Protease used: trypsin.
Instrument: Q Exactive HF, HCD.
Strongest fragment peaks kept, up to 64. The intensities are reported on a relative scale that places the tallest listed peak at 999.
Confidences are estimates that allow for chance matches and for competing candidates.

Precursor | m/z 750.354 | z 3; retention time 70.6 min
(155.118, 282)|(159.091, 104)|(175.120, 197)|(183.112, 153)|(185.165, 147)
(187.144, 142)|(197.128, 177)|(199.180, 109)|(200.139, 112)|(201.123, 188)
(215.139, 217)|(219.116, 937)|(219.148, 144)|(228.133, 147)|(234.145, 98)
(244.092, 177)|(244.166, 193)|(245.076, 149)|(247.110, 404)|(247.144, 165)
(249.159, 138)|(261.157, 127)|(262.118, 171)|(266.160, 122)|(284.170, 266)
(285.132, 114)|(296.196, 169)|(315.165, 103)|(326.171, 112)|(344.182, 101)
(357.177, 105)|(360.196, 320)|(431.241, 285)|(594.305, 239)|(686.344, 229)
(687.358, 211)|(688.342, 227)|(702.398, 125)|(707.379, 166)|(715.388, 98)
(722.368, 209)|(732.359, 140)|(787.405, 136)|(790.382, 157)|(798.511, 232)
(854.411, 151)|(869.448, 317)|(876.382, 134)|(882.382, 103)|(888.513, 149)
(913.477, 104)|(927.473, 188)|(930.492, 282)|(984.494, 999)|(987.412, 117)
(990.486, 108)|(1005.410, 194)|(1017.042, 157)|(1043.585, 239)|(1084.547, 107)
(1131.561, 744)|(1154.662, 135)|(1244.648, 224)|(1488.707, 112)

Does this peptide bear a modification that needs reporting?
Reportable modification: yes; oxidation on M1.

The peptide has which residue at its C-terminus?
Lysine, written K.

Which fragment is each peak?
y8 at 984.494; a2 at 219.116; y9 at 1131.561; b2 at 247.110; b3 at 360.196; y3 at 431.241; y2 at 284.170; y4 at 594.305; y10 at 1244.648; y11^2 at 687.358; b10 at 1005.410; int. LS at 201.123; y7 at 927.473; int. GEG at 244.092; int. FGG at 262.118; b3-CH4SO at 296.196; y5 at 707.379; b2-CH4SO at 183.112; int. DE at 245.076; b9 at 876.382; y2-H2O at 266.160; b10-H2O at 987.412; int. FH at 285.132; y12 at 1488.707

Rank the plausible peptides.
M[+15.9949]VLSGEGADELFGGYLYFHK - high

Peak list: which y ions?
y2, y3, y4, y5, y7, y8, y9, y10, y11 and y12.

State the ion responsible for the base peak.
Peak at m/z 984.494, assigned y8: the last 8 residues (GGYLYFHK), charge 1+.